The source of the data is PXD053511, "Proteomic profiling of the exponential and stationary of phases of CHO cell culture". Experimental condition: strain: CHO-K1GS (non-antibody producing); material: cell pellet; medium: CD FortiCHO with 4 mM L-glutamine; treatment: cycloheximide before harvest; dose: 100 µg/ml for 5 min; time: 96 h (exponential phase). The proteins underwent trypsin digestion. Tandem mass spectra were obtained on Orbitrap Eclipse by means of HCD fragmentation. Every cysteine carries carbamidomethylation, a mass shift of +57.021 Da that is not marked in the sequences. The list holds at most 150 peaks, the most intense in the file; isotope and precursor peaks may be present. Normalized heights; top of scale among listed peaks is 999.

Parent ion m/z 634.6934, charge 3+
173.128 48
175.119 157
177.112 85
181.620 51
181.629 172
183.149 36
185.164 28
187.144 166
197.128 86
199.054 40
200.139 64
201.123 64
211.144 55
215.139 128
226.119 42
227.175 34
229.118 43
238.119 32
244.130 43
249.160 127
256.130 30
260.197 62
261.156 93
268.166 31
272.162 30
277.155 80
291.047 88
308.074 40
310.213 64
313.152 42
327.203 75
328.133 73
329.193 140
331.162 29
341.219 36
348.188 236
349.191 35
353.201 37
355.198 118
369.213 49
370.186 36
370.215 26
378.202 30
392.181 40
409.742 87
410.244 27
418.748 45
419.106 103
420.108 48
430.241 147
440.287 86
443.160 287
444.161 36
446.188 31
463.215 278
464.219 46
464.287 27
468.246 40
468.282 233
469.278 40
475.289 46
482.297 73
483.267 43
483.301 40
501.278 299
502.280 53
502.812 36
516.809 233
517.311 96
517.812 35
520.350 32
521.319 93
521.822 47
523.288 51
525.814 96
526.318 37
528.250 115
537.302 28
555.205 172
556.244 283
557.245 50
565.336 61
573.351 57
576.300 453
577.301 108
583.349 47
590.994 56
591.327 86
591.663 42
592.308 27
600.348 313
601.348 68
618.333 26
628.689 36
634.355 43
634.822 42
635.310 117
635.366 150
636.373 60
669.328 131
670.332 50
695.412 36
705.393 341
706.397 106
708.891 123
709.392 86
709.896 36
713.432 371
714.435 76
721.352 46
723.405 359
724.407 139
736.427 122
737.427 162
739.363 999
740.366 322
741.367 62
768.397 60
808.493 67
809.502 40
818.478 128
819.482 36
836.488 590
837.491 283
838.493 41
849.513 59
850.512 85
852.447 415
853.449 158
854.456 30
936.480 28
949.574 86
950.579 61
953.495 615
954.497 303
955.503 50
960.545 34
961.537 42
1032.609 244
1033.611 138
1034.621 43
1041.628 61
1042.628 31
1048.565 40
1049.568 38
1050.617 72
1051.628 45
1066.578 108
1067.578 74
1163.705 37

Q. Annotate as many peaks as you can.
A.
261.156 y2
348.188 y3
463.215 y4
576.300 y5
739.363 y6
370.186 y6(2+)
852.447 y7
953.495 y8
1066.578 y9
211.144 b2
355.198 b4
468.282 b5
565.336 b6
723.405 b8
836.488 b9
949.574 b10
1050.617 b11
1163.705 b12
244.130 y2-NH3
331.162 y3-NH3
446.188 y4-NH3
721.352 y6-H2O
468.246 y8-H2O(2+)
1048.565 y9-H2O
708.891 y13-H2O(2+)
705.393 b8-H2O
818.478 b9-H2O
1032.609 b11-H2O
183.149 a2
327.203 a4
440.287 a5
695.412 a8
808.493 a9
628.689 prec-H2O(3+)
173.128 internal-SL-CO
187.144 internal-LT-CO
197.128 internal-LT-H2O
201.123 internal-SL
215.139 internal-LT
227.175 internal-LL
229.118 internal-LD
238.119 internal-PAS-H2O
249.160 internal-LY-CO
256.130 internal-PAS
268.166 internal-GLP
272.162 internal-ASL
277.155 internal-LY
369.213 internal-LPAS
378.202 internal-TLY
392.181 internal-YLD
482.297 internal-PASLL
523.288 internal-PSGLPA
583.349 internal-PASLLT
349.191 y3 M+1
370.215 internal-LPAS M+1
464.219 y4 M+1
483.301 internal-PASLL M+1
577.301 y5 M+1
706.397 b8-H2O M+1
709.392 y13-H2O(2+) M+1
709.896 y13-H2O(2+) M+2
724.407 b8 M+1
740.366 y6 M+1
741.367 y6 M+2
809.502 a9 M+1
819.482 b9-H2O M+1
837.491 b9 M+1
838.493 b9 M+2
853.449 y7 M+1
854.456 y7 M+2
950.579 b10 M+1
954.497 y8 M+1
955.503 y8 M+2
1033.611 b11-H2O M+1
1034.621 b11-H2O M+2
1049.568 y9-H2O M+1
1051.628 b11 M+1
1067.578 y9 M+1

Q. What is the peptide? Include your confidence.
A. LPSGLPASLLTLYLDSNK (99%)

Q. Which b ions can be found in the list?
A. b2, b4, b5, b6, b8, b9, b10, b11 and b12.

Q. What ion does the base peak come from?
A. m/z 739.363, ion y6, the last 6 residues (YLDSNK), charge 1+.

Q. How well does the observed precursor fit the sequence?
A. The error is +3.9 ppm, given a calculated m/z of 634.6909.